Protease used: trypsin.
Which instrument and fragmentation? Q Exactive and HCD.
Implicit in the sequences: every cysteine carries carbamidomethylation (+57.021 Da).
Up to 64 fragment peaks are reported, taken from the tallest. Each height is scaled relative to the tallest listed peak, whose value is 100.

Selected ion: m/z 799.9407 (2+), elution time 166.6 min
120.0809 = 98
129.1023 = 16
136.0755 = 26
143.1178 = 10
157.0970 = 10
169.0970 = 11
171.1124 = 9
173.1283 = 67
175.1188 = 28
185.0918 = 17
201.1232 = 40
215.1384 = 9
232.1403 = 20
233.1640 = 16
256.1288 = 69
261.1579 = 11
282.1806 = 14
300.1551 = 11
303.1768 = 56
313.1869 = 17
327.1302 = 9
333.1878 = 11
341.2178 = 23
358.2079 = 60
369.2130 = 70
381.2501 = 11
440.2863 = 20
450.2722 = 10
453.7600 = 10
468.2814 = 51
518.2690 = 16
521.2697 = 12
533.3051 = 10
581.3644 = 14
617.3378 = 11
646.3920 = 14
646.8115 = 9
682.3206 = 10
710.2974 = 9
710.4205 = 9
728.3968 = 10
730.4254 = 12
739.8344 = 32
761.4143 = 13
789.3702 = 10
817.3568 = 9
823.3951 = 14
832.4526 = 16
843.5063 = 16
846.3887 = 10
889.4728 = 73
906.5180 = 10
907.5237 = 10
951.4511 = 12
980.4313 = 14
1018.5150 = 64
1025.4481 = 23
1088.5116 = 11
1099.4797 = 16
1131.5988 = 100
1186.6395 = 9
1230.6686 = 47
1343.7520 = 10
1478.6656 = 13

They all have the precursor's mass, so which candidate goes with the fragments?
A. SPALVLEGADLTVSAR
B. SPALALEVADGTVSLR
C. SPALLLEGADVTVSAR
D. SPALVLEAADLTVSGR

SPALVLEGADLTVSAR, labeled A.

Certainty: almost certain, 99%
Assignments: 175.1188: y1; 333.1878: y3; 533.3051: y5; 646.3920: y6; 761.4143: y7; 832.4526: y8; 889.4728: y9; 1018.5150: y10; 1131.5988: y11; 1230.6686: y12; 1343.7520: y13; 185.0918: b2; 256.1288: b3; 369.2130: b4; 468.2814: b5; 581.3644: b6; 450.2722: b5-H2O; 157.0970: a2; 341.2178: a4; 440.2863: a5; 169.0970: internal PA; 173.1283: internal TV-CO; 201.1232: internal TV; 215.1384: internal LT; 282.1806: internal PAL; 300.1551: internal LEG; 381.2501: internal PALV